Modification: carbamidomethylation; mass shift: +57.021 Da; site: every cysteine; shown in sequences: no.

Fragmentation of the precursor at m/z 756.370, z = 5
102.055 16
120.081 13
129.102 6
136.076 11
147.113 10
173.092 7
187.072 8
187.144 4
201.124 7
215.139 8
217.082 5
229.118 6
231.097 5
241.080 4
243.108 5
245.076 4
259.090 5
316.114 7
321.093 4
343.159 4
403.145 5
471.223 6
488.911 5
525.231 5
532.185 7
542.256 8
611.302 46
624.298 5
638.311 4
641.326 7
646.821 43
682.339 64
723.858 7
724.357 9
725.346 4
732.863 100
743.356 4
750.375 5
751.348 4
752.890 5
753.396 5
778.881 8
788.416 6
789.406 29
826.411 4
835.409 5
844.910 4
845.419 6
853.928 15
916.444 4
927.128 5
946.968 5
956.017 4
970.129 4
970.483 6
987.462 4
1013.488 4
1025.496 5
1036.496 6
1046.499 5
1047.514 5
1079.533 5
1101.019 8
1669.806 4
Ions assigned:
732.863: y15 2+
682.339: y14 2+
611.302: y12 2+
646.821: y13 2+
789.406: y16 2+
102.055: imm(E)
853.928: y17 2+
147.113: y1
724.357: b7-H2O
187.072: int. EG
778.881: b14 2+
1101.019: b20 2+
542.256: b5
215.139: int. IT
641.326: b6
201.124: a2
316.114: int. EGE
723.858: y15-H2O 2+
173.092: int. TA
129.102: y1-H2O
471.223: b4
229.118: b2
845.419: y17-NH3 2+
1036.496: b19 2+
259.090: int. EE
217.082: int. SE
231.097: int. TE
624.298: b6-NH3
1079.533: y31 3+
488.911: y15 3+
946.968: y19 2+
243.108: int. NQ
1046.499: y30 3+
525.231: b5-NH3
403.145: int. SEGE
187.144: int. IT-CO
725.346: b7-NH3
638.311: y13-NH3 2+
241.080: int. EE-H2O
826.411: b15-H2O 2+
743.356: b13 2+
343.159: b3
Proposed peptide: LDNQAVTEEELSRALSEGEEITAAPEREGTGHGGPK
Certainty: fairly confident, 90%
PTMs: none
Chemical formula: C156H253N47O62
Theoretical neutral mass: 3776.8089 Da
Matched intensity: 82%
From protein: Cilia- and flagella-associated protein 410 (CFAP410, O43822)
Location: 121-156
Neutral mass: 3776.814 Da
Residues whose order the peaks leave open: L1-D2, T7-R13, L15-E17, G18-E19, P25-P35

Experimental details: Source organism: Homo sapiens. Recorded for this sample: material: colorectal tissue, microdissected cells (FFPE); clinical group: adenoma. Peptides were produced with trypsin as the protease. Peptide fragmentation: HCD.